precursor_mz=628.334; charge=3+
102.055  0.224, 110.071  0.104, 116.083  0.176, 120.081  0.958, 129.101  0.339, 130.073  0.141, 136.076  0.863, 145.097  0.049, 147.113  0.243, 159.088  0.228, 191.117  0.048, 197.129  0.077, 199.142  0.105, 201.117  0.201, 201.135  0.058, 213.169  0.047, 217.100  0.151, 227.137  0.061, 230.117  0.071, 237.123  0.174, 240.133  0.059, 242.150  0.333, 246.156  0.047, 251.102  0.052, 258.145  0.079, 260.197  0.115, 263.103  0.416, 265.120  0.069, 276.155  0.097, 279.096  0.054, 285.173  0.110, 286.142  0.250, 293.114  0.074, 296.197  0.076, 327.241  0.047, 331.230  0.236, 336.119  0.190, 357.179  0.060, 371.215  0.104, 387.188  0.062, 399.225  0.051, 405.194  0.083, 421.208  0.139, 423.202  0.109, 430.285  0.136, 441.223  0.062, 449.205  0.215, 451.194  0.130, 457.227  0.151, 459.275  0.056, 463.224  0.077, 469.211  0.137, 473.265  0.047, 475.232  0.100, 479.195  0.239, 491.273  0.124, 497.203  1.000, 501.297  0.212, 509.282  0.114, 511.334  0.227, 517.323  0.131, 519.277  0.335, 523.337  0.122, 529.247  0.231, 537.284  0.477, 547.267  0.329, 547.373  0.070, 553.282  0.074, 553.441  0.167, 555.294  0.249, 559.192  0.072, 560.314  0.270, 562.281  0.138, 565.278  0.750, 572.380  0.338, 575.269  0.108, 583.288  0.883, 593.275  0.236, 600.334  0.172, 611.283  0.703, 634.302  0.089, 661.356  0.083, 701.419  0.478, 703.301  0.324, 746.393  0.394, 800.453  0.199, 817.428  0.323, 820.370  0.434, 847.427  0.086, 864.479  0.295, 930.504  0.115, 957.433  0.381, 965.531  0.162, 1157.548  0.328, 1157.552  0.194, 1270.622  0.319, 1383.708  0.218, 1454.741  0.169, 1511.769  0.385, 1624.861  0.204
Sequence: IGDYLVEGATYEAAVALK
Match confidence: almost certain, 99%
Theoretical neutral mass: 1881.9724 Da; Cleavages seen: 12 of 17; Observed mass: 1881.980 Da; Order not fixed by the main ion series: I1-D3, E7-G8, A13-V15
Ion assignments: 147.113 is y1 | 260.197 is y2 | 331.230 is y3 | 572.380 is y6 | 701.419 is y7 | 864.479 is y8 | 965.531 is y9 | 286.142 is b3 | 449.205 is b4 | 562.281 is b5 | 661.356 is b6 | 847.427 is b8 | 129.101 is y1-H2O | 258.145 is a3 | 421.208 is a4 | 102.055 is immonium E | 136.076 is immonium Y

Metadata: Digest: trypsin.